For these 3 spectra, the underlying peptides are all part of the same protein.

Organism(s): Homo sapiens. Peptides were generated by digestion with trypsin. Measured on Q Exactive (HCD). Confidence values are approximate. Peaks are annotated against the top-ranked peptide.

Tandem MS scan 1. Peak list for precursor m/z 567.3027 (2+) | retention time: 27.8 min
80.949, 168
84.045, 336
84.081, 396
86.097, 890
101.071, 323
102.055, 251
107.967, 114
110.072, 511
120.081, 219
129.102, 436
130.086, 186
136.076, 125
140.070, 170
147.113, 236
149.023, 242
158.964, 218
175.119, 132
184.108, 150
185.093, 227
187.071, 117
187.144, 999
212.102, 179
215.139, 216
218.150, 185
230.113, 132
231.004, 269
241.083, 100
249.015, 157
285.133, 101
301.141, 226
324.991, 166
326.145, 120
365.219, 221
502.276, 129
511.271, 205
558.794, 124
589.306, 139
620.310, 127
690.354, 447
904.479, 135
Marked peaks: y1 +K = 147.113, y2 +A = 218.150, y3 +F = 365.219, y4 +H = 502.276, y5 +S = 589.306, y6 +T = 690.354, y8 +TI = 904.479, b2 +QT = 230.113, y1-18 = 129.102, y1-17 = 130.086, b2-18 = 212.102, a1 = 101.071, precursor-17^2+ = 558.794, int. TI-28 = 187.144, int. TI = 215.139, int. HF = 285.133, int. TSH = 326.145, immonium Q-17 = 84.045, immonium K-17 = 84.081, immonium L/I = 86.097, immonium H = 110.072, immonium F = 120.081
What it could be:
- QTTITSHFAK, 99%

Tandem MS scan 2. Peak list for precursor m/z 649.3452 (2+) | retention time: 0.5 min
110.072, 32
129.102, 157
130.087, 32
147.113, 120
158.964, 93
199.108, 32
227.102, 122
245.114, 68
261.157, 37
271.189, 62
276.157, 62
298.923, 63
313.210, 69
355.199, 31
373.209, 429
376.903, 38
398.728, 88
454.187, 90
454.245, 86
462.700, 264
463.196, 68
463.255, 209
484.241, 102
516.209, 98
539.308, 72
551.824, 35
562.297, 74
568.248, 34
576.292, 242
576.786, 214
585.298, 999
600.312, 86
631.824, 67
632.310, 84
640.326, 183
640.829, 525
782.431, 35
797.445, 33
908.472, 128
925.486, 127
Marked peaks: y1 +K = 147.113, y2 +E = 276.157, y3 +P = 373.209, b2 +RR = 313.210, b4 +PE = 539.308, b6^2+ +EK = 398.728, b7 +E = 925.486, b7^2+ = 463.255, b9^2+ +PE = 576.292, y1-18 = 129.102, y1-17 = 130.087, y3-18 = 355.199, y4-18 = 484.241, y9-18^2+ = 562.297, b7-17 = 908.472, b7-18^2+ = 454.245, precursor-17^2+ = 640.829, int. PE-28 = 199.108, int. PE = 227.102
What it could be:
- RRPEEKEPEK, 99%

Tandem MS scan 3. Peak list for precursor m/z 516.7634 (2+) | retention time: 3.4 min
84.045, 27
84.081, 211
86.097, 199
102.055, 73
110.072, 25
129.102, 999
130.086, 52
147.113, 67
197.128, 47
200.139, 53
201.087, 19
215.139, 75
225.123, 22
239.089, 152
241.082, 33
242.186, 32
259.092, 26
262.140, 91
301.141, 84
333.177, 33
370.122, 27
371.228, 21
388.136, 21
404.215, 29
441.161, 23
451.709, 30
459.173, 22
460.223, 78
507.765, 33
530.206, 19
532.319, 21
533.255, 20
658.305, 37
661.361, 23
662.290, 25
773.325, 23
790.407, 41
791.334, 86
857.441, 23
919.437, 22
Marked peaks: y2 +KD = 262.140, y3 +A = 333.177, y4 +A = 404.215, y5 +E = 533.255, y6 +E = 662.290, y7 +E = 791.334, y8 +K = 919.437, y8^2+ = 460.223, b2 +IK = 242.186, b3 +E = 371.228, y7-18 = 773.325, y8-17^2+ = 451.709, precursor-18^2+ = 507.765, int. EEE-18 = 370.122, int. EEE = 388.136, int. EEEA = 459.173, immonium E-18 = 84.045, immonium K-17 = 84.081, immonium L/I = 86.097, immonium E = 102.055
What it could be:
- IKEEEAAKD, 99%

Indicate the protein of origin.
DNA (cytosine-5)-methyltransferase 1 (DNMT1, P26358).